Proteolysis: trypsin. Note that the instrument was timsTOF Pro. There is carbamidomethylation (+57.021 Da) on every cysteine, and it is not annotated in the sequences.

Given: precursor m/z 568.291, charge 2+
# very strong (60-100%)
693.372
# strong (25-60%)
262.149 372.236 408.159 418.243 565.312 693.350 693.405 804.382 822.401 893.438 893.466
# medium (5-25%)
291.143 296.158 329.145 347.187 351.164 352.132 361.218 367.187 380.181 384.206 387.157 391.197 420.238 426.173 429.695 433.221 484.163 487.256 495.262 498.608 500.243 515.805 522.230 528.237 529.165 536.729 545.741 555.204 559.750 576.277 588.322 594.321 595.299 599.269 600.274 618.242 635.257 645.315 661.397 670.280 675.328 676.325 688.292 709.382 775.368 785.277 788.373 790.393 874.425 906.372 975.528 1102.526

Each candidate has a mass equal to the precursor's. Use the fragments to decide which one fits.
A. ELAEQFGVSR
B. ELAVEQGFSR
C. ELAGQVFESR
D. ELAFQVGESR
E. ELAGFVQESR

Candidate A.

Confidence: secure, 99%
Ion assignments: 693.37 -> y6 | 822.40 -> y7 | 893.44 -> y8 | 565.31 -> y5 | 262.15 -> y2 | 418.24 -> y4 | 347.19 -> y6(2+) | 329.15 -> int. AEQ | 296.16 -> b3-H2O | 361.22 -> y3 | 495.26 -> y9-NH3(2+) | 874.43 -> b8 | 391.20 -> int. FGVS | 775.37 -> b7